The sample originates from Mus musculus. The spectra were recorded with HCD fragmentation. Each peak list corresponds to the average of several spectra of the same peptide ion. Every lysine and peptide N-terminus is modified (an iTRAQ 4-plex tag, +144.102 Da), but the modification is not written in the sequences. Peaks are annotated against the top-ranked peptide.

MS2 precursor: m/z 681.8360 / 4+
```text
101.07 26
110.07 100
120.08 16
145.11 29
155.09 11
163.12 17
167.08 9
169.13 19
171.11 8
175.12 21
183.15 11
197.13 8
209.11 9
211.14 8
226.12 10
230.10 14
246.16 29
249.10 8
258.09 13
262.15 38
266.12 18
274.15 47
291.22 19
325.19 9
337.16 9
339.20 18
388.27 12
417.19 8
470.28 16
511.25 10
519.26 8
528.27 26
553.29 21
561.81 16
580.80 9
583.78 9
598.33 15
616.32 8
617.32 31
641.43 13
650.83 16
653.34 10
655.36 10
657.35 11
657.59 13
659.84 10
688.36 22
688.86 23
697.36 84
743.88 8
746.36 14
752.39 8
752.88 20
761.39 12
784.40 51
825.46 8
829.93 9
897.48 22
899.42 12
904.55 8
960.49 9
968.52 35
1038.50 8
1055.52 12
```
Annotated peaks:
101.07	immonium Q
110.07	immonium H
145.11	intact tag
169.13	internal PV-CO
175.12	y1
183.15	internal PL-CO
197.13	internal PV
209.11	internal AH
211.14	internal PL
226.12	internal QP
246.16	a1
262.15	y2
266.12	internal HQ
274.15	b1
325.19	internal PVQ
337.16	internal AHQ
339.20	internal QPL
470.28	b3
511.25	internal PVQGE
528.27	y10-H3PO4++
553.29	b9++
598.33	b4
616.32	y5-H3PO4
617.32	b10++
655.36	b5
657.35	parent-H3PO4++++
657.59	parent-H3PO4++++ isotope
697.36	y13-H3PO4++
746.36	y13++
784.40	b6
829.93	y15-H3PO4++
897.48	b7
968.52	b8
1055.52	y10-H3PO4
Call: EPVQGEIAHQPLQPTGPSS(ph)RESR
Assignment confidence: 60%
Alternative assignments: EPVQGEIAHQPLQPTGPS(ph)SRESR (confidence 20%); EPVQGEIAHQPLQPTGPSSRES(ph)R (confidence 10%); EPVQGEIAHQPLQPT(ph)GPSSRESR (confidence 10%)